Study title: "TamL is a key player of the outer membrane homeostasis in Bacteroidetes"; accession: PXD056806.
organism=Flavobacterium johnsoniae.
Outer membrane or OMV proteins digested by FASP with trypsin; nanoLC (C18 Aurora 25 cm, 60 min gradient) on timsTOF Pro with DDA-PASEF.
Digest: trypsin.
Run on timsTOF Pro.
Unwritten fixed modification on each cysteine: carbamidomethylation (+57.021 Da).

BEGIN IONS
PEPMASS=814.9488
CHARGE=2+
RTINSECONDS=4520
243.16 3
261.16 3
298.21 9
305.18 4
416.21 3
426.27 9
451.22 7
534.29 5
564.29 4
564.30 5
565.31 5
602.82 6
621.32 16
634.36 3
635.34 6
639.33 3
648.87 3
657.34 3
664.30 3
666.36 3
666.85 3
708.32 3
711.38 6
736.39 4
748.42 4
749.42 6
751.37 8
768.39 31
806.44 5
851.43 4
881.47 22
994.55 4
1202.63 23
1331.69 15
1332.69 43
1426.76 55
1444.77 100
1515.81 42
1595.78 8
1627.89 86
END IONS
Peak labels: 534.29 is y5+, 621.32 is y6+ +S, 768.39 is y7+ +F, 881.47 is y8+ +L, 994.55 is y9+ +L, 1331.69 is y12+ +Q[Ammonia-loss]PE, 1444.77 is y13+ +I, 1515.81 is y14+ +A, 298.21 is b3+ +LAI, 635.34 is b6+ +Q[Ammonia-loss]PE, 748.42 is b7+ +L, 416.21 is y4-NH3+, 751.37 is y7-NH3+, 1202.63 is y11-H2O+, 657.34 is y12-H2O++, 1426.76 is y13-H2O+, 261.16 is internal LF
Likeliest peptide: LAIQ[Ammonia-loss]PELLFSTQGTK
Confidence: 50%
Observed mass: 1627.883 Da